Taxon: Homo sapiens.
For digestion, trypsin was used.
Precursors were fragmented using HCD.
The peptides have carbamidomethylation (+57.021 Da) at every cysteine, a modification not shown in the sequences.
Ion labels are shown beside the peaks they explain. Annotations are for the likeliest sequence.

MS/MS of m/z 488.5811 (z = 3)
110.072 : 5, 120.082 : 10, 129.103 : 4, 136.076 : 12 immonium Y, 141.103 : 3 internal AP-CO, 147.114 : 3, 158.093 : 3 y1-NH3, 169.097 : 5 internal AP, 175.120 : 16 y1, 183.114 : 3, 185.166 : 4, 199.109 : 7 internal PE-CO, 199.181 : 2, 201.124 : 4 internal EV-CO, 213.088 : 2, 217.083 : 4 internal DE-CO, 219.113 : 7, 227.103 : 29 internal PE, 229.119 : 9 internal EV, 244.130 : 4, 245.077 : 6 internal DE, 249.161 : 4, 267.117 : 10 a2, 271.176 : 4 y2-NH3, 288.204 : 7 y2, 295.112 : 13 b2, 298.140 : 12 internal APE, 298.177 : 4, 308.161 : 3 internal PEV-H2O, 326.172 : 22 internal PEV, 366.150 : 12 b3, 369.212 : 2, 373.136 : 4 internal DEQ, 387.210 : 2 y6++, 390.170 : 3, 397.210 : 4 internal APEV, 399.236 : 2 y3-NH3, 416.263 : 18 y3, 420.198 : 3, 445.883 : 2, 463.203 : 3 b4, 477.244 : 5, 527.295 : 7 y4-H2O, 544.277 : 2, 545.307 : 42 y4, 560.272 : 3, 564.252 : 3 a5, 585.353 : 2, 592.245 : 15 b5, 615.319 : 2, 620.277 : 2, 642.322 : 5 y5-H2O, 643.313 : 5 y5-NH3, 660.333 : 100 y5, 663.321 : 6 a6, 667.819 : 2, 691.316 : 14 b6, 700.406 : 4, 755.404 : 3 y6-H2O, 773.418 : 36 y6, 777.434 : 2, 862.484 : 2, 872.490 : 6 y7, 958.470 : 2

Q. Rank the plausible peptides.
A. YMAPEVLDEQIR (0.99)

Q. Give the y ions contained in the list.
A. y1, y2, y3, y4, y5, y6 and y7.